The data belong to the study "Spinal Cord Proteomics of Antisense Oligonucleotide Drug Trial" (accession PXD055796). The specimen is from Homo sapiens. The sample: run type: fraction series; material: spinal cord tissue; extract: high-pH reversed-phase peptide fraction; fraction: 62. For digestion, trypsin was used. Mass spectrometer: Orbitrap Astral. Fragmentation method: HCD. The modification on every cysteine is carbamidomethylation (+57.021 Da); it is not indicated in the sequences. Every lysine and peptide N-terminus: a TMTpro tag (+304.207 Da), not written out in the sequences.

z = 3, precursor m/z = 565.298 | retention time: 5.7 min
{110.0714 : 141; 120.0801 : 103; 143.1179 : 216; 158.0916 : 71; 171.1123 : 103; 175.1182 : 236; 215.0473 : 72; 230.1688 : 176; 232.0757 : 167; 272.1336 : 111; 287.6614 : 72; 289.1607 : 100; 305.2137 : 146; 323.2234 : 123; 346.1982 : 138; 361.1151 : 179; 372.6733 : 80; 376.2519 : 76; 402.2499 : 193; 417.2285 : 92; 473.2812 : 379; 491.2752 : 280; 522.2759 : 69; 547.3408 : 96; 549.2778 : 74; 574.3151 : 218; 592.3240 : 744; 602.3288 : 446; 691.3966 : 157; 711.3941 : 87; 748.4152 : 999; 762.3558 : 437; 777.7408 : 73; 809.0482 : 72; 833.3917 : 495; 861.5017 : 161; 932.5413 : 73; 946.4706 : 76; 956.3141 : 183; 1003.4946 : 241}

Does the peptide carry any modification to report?
No reportable modification.

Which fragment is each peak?
175.1182  y1
289.1607  y2
402.2499  y3
473.2812  y4
602.3288  y5
762.3558  y6
833.3917  y7
946.4706  y8
1003.4946  y9
376.2519  b1
491.2752  b2
592.3240  b3
691.3966  b4
748.4152  b5
861.5017  b6
932.5413  b7
158.0916  y1-NH3
272.1336  y2-NH3
372.6733  y6-H2O++
574.3151  b3-H2O
143.1179  int GL-CO
171.1123  int GL
232.0757  int AC
361.1151  int ACE
305.2137  whole tag

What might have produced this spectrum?
1. ADTVGLACEAINR (confident)

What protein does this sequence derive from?
DnaJ homolog subfamily C member 13 (DNAJC13, O75165), residues 2103 to 2115.